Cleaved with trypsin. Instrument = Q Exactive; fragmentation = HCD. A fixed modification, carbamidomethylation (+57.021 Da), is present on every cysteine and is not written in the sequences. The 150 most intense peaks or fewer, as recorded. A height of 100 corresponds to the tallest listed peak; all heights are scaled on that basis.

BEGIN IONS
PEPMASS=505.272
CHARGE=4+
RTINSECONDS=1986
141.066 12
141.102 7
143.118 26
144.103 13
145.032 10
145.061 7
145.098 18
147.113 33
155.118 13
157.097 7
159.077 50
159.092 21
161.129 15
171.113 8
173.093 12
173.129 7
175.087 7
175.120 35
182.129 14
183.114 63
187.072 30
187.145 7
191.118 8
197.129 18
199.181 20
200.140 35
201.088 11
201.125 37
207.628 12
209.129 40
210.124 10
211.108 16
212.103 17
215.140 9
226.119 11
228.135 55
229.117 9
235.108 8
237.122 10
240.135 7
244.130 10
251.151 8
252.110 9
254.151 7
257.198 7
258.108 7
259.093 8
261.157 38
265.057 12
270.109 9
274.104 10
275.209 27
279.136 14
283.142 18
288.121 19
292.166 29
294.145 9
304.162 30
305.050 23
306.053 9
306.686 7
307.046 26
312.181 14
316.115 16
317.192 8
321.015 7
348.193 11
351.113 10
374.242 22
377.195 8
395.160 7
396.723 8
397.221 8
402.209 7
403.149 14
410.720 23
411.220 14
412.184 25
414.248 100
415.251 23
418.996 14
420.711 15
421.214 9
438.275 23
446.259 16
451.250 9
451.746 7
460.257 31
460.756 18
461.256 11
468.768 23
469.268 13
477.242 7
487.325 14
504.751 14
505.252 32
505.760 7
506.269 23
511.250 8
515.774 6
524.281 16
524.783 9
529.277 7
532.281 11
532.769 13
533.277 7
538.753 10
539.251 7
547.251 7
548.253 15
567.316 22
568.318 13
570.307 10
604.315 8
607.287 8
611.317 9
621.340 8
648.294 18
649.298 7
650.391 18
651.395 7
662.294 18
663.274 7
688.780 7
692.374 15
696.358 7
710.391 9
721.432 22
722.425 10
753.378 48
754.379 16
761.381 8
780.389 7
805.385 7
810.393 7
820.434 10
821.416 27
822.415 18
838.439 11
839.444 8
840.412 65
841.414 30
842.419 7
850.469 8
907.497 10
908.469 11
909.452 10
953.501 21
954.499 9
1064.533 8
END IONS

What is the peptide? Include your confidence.
QVAKPNAEVQLSGEEYKK, 99%

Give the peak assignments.
147.113	y1
275.209	y2
438.275	y3
567.316	y4
696.358	y5
753.378	y6
377.195	y6++
840.412	y7
420.711	y7++
953.501	y8
228.135	b2
838.439	b8
257.198	y2-H2O
1064.533	y9-NH3
532.281	y9-H2O++
532.769	y9-NH3++
210.124	b2-H2O
211.108	b2-NH3
254.151	b5-NH3++
621.340	b6-NH3
692.374	b7-NH3
820.434	b8-H2O
821.416	b8-NH3
410.720	b8-H2O++
460.257	b9-H2O++
524.281	b10-H2O++
200.140	a2
274.104	SGE internal
283.142	PNA internal
316.115	GEE internal
403.149	SGEE internal
412.184	PNAE internal
511.250	PNAEV internal
411.220	b8-H2O++ M+1
421.214	y7++ M+1
460.756	b9-H2O++ M+1
461.256	b9-H2O++ M+2
524.783	b10-H2O++ M+1
568.318	y4 M+1
754.379	y6 M+1
822.415	b8-NH3 M+1
839.444	b8 M+1
841.414	y7 M+1
842.419	y7 M+2
954.499	y8 M+1